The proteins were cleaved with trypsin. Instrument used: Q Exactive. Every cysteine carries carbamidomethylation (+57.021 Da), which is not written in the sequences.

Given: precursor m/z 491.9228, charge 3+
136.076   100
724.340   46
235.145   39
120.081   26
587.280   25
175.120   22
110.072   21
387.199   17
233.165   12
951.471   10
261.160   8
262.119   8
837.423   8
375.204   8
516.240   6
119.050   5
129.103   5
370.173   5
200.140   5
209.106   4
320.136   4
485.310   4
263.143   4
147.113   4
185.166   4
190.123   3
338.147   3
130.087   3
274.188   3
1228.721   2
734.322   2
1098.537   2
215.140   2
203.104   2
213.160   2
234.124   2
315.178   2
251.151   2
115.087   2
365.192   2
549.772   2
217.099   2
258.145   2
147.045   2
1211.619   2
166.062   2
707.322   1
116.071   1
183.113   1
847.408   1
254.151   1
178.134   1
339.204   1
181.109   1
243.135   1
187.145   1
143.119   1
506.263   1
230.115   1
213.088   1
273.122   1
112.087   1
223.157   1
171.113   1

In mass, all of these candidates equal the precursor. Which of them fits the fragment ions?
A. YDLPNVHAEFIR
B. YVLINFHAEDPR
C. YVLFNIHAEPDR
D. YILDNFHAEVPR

C

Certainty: confident
Fragment assignments:
immonium H: 110.072
immonium R-NH3: 112.087
immonium F: 120.081
immonium Y: 136.076
y(1): 175.120
internal HA-CO: 181.109
internal VL-CO: 185.166
internal HA: 209.106
internal PD: 213.088
internal VL: 213.160
internal IH-CO: 223.157
internal LF-CO: 233.165
internal FN-CO: 234.124
a(2): 235.145
internal IH: 251.151
internal LF: 261.160
internal FN: 262.119
b(2): 263.143
y(2)-NH3: 273.122
internal HAE-H2O: 320.136
internal HAE: 338.147
internal NIH: 365.192
y(3)-NH3: 370.173
internal LFN: 375.204
y(3): 387.199
y(4): 516.240
y(9)++: 549.772
y(5): 587.280
y(6): 724.340
y(7): 837.423
y(8): 951.471
y(9): 1098.537
y(10): 1211.619